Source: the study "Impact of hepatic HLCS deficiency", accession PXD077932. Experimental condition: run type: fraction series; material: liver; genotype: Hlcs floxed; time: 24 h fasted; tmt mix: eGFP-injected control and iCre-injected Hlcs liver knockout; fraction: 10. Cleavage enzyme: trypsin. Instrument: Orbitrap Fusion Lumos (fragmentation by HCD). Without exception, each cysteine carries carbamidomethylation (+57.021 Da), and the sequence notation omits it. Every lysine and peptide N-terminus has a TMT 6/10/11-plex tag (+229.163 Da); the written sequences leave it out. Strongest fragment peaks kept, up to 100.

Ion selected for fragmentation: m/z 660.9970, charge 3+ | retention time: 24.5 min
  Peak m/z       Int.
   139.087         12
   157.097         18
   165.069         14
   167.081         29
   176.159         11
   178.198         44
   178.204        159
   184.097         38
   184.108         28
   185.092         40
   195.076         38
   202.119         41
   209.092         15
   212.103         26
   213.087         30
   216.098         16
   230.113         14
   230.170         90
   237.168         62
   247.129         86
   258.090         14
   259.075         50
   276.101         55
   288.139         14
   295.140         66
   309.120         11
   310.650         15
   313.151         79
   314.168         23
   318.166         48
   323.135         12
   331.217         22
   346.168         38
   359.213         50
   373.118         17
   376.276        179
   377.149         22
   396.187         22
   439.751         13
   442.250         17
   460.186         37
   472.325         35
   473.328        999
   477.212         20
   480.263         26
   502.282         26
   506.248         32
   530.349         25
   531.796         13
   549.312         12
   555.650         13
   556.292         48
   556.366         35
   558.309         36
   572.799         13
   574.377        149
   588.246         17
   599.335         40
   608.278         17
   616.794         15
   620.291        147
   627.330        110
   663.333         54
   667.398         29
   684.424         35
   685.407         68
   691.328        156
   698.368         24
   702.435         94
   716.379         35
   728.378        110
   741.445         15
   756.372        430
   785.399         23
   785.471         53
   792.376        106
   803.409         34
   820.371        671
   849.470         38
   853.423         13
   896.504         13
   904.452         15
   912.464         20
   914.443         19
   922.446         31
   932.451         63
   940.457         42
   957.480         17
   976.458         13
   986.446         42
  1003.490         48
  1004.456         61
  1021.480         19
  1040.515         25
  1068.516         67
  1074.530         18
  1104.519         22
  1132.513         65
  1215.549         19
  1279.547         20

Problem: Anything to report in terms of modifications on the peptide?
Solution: Yes, namely oxidation on M2 and oxidation on M9.

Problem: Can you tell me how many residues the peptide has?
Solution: Residues: 13.

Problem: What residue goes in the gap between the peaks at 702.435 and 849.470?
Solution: The two peaks differ by 147.035; this matches methionine (M) with oxidation, residue mass 147.035.

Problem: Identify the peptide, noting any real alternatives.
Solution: EM[Oxidation]NAEPSQM[Oxidation]QTPK
Probability correct: 0.99
Could also be: none in contention

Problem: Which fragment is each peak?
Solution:
376.276 → y1
473.328 → y2
237.168 → y2++
574.377 → y3
702.435 → y4
849.470 → y5
359.213 → b1
506.248 → b2
620.291 → b3
691.328 → b4
820.371 → b5
1004.456 → b7
1132.513 → b8
1279.547 → b9
556.366 → y3-H2O
684.424 → y4-H2O
685.407 → y4-NH3
785.471 → y5-CH4SO
480.263 → y6-H2O++
572.799 → y8-NH3++
442.250 → b2-CH4SO
556.292 → b3-CH4SO
627.330 → b4-CH4SO
756.372 → b5-CH4SO
853.423 → b6-CH4SO
940.457 → b7-CH4SO
986.446 → b7-H2O
1068.516 → b8-CH4SO
1215.549 → b9-CH4SO
331.217 → a1
663.333 → a4
792.376 → a5
976.458 → a7
1104.519 → a8
157.097 → int(PS-CO)
167.081 → int(PS-H2O)
185.092 → int(PS)
202.119 → int(QT-CO)
212.103 → int(QT-H2O)
216.098 → int(SQ)
230.113 → int(QT)
276.101 → int(QM[Oxidation])
295.140 → int(PSQ-H2O)
313.151 → int(PSQ)
377.149 → int(M[Oxidation]QT)
460.186 → int(PSQM[Oxidation])
588.246 → int(PSQM[Oxidation]Q)
230.170 → intact tag

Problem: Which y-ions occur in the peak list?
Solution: y1, y2, y3, y4 and y5.

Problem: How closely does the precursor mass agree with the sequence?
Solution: The m/z should be 660.9972 in theory, so the error is -0.3 ppm.

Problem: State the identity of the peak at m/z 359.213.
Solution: Identity of m/z 359.213: b1 - the first residue (E), charge 1+.

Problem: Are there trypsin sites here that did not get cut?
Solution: None were missed.